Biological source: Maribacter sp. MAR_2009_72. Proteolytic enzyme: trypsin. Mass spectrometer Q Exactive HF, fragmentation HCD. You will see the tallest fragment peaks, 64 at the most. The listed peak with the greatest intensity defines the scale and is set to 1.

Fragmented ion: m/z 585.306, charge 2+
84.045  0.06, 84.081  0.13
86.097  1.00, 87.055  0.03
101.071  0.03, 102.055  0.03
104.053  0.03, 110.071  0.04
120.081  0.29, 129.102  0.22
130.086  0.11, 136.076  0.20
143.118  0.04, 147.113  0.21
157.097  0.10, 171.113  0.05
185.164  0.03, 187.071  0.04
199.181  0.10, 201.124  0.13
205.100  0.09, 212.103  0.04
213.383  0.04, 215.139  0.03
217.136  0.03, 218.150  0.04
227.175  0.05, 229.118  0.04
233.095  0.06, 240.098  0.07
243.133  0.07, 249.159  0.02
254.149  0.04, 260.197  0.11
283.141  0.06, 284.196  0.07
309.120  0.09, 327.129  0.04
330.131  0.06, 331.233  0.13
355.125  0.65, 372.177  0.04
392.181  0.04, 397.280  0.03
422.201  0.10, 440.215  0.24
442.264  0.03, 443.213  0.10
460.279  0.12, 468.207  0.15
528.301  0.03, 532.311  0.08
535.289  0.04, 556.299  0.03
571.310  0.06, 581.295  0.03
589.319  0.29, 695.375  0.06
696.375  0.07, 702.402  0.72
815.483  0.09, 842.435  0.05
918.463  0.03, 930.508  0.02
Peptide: (pyro)-QGADILEEALK
Confidence: confident, 99%
Calculated mass: 1168.5976 Da
Matched intensity: 73%
Bonds covered: 8 of 10
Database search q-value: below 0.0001
Observed mass: 1168.597 Da
Stretches of unproven order: Q1-A3
Peak identities:
84.045  0.06 (a_1), 84.081  0.13 (K-NH3 immonium)
86.097  1.00 (L/I immonium), 87.055  0.03 (?)
101.071  0.03 (Q immonium), 102.055  0.03 (E immonium)
104.053  0.03 (?), 110.071  0.04 (?)
120.081  0.29 (?), 129.102  0.22 (y_1-H2O)
130.086  0.11 (y_1-NH3), 136.076  0.20 (?)
143.118  0.04 (?), 147.113  0.21 (y_1)
157.097  0.10 (?), 171.113  0.05 (?)
185.164  0.03 (?), 187.071  0.04 (int AD)
199.181  0.10 (int IL-CO), 201.124  0.13 (int DI-CO)
205.100  0.09 (?), 212.103  0.04 (a_3)
213.383  0.04 (?), 215.139  0.03 (int LE-CO)
217.136  0.03 (?), 218.150  0.04 (?)
227.175  0.05 (int IL), 229.118  0.04 (int DI)
233.095  0.06 (?), 240.098  0.07 (b_3)
243.133  0.07 (int LE), 249.159  0.02 (?)
254.149  0.04 (?), 260.197  0.11 (y_2)
283.141  0.06 (?), 284.196  0.07 (?)
309.120  0.09 (?), 327.129  0.04 (a_4)
330.131  0.06 (int EEA), 331.233  0.13 (y_3)
355.125  0.65 (b_4), 372.177  0.04 (int LEE)
392.181  0.04 (?), 397.280  0.03 (?)
422.201  0.10 (?), 440.215  0.24 (a_5)
442.264  0.03 (y_4-H2O), 443.213  0.10 (int LEEA)
460.279  0.12 (y_4), 468.207  0.15 (b_5)
528.301  0.03 (?), 532.311  0.08 (?)
535.289  0.04 (?), 556.299  0.03 (?)
571.310  0.06 (y_5-H2O), 581.295  0.03 (b_6)
589.319  0.29 (y_5), 695.375  0.06 (?)
696.375  0.07 (?), 702.402  0.72 (y_6)
815.483  0.09 (y_7), 842.435  0.05 (?)
918.463  0.03 (?), 930.508  0.02 (y_8)
Another precursor seems to contribute: VALILGDNIFYGSGLAK (3+, m/z 584.33): 171.113 is b_2 | 218.150 is y_2 | 284.196 is b_3 | 397.280 is b_4 | 532.311 is y_6 | 695.375 is y_7 | 842.435 is y_8